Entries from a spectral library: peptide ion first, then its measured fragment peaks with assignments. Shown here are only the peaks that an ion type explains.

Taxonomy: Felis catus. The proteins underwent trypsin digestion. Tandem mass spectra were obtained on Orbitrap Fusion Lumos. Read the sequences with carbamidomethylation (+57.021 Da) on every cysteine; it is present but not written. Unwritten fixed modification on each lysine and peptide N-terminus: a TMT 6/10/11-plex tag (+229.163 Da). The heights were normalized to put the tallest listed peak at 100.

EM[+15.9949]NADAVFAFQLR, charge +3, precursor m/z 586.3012
1. 1066.569;15% <y(9)>
2. 976.457;19% <b(7)>
3. 951.539;10% <y(8)>
4. 880.502;25% <y(7)>
5. 877.392;54% <b(6)>
6. 813.392;18% <b(6)-64>
7. 806.354;46% <b(5)>
8. 781.435;100% <y(6)>
9. 742.353;20% <b(5)-64>
10. 634.366;42% <y(5)>
11. 620.292;32% <b(3)>
12. 563.330;35% <y(4)>
13. 506.245;13% <b(2)>
14. 359.212;11% <b(1)>
15. 230.170;93% <intact tag>
16. 175.118;24% <y(1)>
17. 158.092;10% <y(1)-17>
18. 120.080;82% <imm. F>
Certainty: 99%

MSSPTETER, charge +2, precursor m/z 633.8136
1. 1092.493;39% <b(8)>
2. 1064.505;20% <a(8)>
3. 963.462;25% <b(7)>
4. 945.451;16% <b(7)-18>
5. 935.471;6% <a(7)>
6. 906.413;73% <y(8)>
7. 888.395;7% <y(8)-18>
8. 862.414;87% <b(6)>
9. 834.419;27% <a(6)>
10. 819.380;18% <y(7)>
11. 733.372;39% <b(5)>
12. 732.350;33% <y(6)>
13. 715.361;15% <b(5)-18>
14. 705.380;7% <a(5)>
15. 624.806;53% <parent-18^2+>
16. 535.273;64% <b(3)>
17. 534.249;6% <y(4)>
18. 517.263;12% <b(3)-18>
19. 507.278;18% <a(3)>
20. 448.241;31% <b(2)>
21. 420.245;8% <a(2)>
22. 405.207;47% <y(3)>
23. 388.181;16% <y(3)-17>
24. 361.209;44% <b(1)>
25. 333.214;26% <a(1)>
26. 328.148;6% <PTE internal>
27. 310.137;6% <PTE-18 internal>
28. 304.161;10% <y(2)>
29. 287.134;7% <y(2)-17>
30. 231.096;9% <TE internal>
31. 230.169;98% <intact tag>
32. 213.086;6% <TE-18 internal>
33. 199.107;6% <PT internal>
34. 175.118;100% <y(1)>
35. 158.091;13% <y(1)-17>
36. 112.086;7% <imm. R-17>
37. 102.054;10% <imm. E>
Certainty: 99%

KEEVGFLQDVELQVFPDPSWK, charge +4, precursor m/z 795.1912
1. 1504.840;2% <b(9)>
2. 1261.750;3% <b(7)>
3. 1204.651;2% <y(8)>
4. 1148.668;3% <b(6)>
5. 1105.587;8% <y(7)>
6. 1037.083;2% <b(14)^2+>
7. 1001.606;1% <b(5)>
8. 987.548;11% <b(13)^2+>
9. 958.517;26% <y(6)>
10. 944.577;3% <b(4)>
11. 923.518;12% <b(12)^2+>
12. 866.978;74% <b(11)^2+>
13. 861.465;5% <y(5)>
14. 858.466;3% <b(11)-17^2+>
15. 845.515;2% <b(3)>
16. 802.457;32% <b(10)^2+>
17. 752.923;100% <b(9)^2+>
18. 746.438;54% <y(4)>
19. 744.411;4% <b(9)-17^2+>
20. 728.431;2% <y(4)-18>
21. 695.410;17% <b(8)^2+>
22. 649.387;7% <y(3)>
23. 631.380;24% <b(7)^2+>
24. 574.839;22% <b(6)^2+>
25. 562.354;10% <y(2)>
26. 553.297;4% <y(7)^2+>
27. 501.305;6% <b(5)^2+>
28. 479.763;4% <y(6)^2+>
29. 472.793;1% <b(4)^2+>
30. 431.235;2% <y(5)^2+>
31. 376.275;10% <y(1)>
32. 373.723;14% <y(4)^2+>
33. 371.193;1% <ELQ internal>
34. 357.177;2% <LQD internal>
35. 344.145;1% <DVE internal>
36. 244.092;3% <QD internal>
37. 242.149;4% <LQ internal>
38. 230.169;4% <intact tag>
39. 213.087;5% <PD internal>
40. 185.092;4% <PS internal>
41. 159.091;1% <imm. W>
42. 120.080;5% <imm. F>
43. 102.055;1% <imm. E>
44. 101.071;3% <imm. Q>
Certainty: 99%

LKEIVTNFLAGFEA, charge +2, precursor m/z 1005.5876
1. 1256.795;10% <b(7)>
2. 1041.703;10% <b(5)>
3. 943.639;9% <b(4) M+1>
4. 942.634;8% <b(4)>
5. 829.550;8% <b(3)>
6. 823.005;6% <b(11)^2+>
7. 794.495;7% <b(10)^2+>
8. 758.977;21% <b(9)^2+>
9. 750.965;8% <b(9)-17^2+ M+1>
10. 750.469;6% <b(9)-17^2+>
11. 702.435;48% <b(8)^2+>
12. 693.924;5% <b(8)-17^2+>
13. 629.402;100% <b(7)^2+ M+1>
14. 628.901;77% <b(7)^2+>
15. 620.398;11% <b(7)-18^2+ M+1>
16. 619.896;10% <b(7)-18^2+>
17. 230.170;10% <intact tag>
18. 201.086;13% <y(2)-18>
19. 120.080;19% <imm. F>
Certainty: 99%

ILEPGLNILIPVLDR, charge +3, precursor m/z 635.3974
1. 1192.743;4% <b(9)>
2. 1175.719;2% <b(9)-17>
3. 1079.661;11% <b(8)>
4. 1052.642;13% <y(9)>
5. 966.578;77% <b(7)>
6. 948.577;2% <b(7)-18>
7. 938.594;16% <y(8)>
8. 852.536;34% <b(6)>
9. 834.525;3% <b(6)-18>
10. 825.516;65% <y(7)>
11. 824.541;9% <a(6)>
12. 739.453;72% <b(5)>
13. 721.443;11% <b(5)-18>
14. 712.433;44% <y(6)>
15. 711.460;2% <a(5)>
16. 695.411;2% <y(6)-17>
17. 682.431;3% <b(4)>
18. 599.350;100% <y(5)>
19. 585.379;72% <b(3)>
20. 582.323;8% <y(5)-17>
21. 581.338;2% <y(5)-18>
22. 557.385;5% <a(3)>
23. 502.298;6% <y(4)>
24. 495.292;3% <PGLNI internal>
25. 456.337;13% <b(2)>
26. 425.239;4% <PVLD internal>
27. 403.229;8% <y(3)>
28. 386.203;6% <y(3)-17>
29. 382.208;19% <PGLN internal>
30. 343.253;11% <b(1)>
31. 341.218;4% <LNI internal>
32. 315.258;5% <a(1)>
33. 310.212;5% <IPV internal>
34. 300.179;10% <y(5)^2+>
35. 290.145;2% <y(2)>
36. 273.119;4% <y(2)-17>
37. 268.165;2% <PGL internal>
38. 230.170;7% <intact tag>
39. 229.118;2% <LD internal>
40. 228.134;10% <LN internal>
41. 227.175;3% <IL internal>
42. 200.139;7% <LN-28 internal>
43. 199.180;3% <IL-28 internal>
44. 197.128;8% <PV internal>
45. 175.118;24% <y(1)>
46. 169.133;8% <PV-28 internal>
47. 155.081;3% <PG internal>
Certainty: 99%

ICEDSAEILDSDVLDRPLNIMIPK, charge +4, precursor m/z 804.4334
1. 1375.655;4% <b(10)>
2. 1315.151;9% <b(21)^2+>
3. 1260.632;3% <b(9)>
4. 1249.632;8% <b(20)^2+>
5. 1193.090;28% <b(19)^2+>
6. 1147.547;19% <b(8)>
7. 1136.073;2% <b(18)^2+>
8. 1034.584;11% <y(16)^2+>
9. 1034.463;71% <b(7)>
10. 1031.001;8% <b(16)^2+>
11. 1025.585;2% <y(16)-18^2+>
12. 1006.467;5% <a(7)>
13. 978.043;21% <y(15)^2+>
14. 969.532;2% <y(15)-17^2+>
15. 920.530;14% <y(14)^2+>
16. 905.423;17% <b(6)>
17. 877.430;3% <a(6)>
18. 877.014;7% <y(13)^2+>
19. 834.385;11% <b(5)>
20. 819.501;9% <y(12)^2+>
21. 816.374;6% <b(5)-18>
22. 769.967;11% <y(11)^2+>
23. 747.353;14% <b(4)>
24. 717.452;5% <y(4)>
25. 713.425;6% <y(10)^2+>
26. 655.911;6% <y(9)^2+>
27. 632.328;3% <b(3)>
28. 586.411;9% <y(3)>
29. 503.285;3% <b(2)>
30. 473.328;100% <y(2)>
31. 431.176;3% <LDSD internal>
32. 376.275;20% <y(1)>
33. 343.254;3% <b(1)>
34. 237.167;8% <y(2)^2+>
35. 230.170;14% <intact tag>
36. 229.117;2% <LD internal>
37. 201.087;3% <AE internal>
38. 104.052;3% <imm. M>
39. 102.055;4% <imm. E>
Certainty: 99%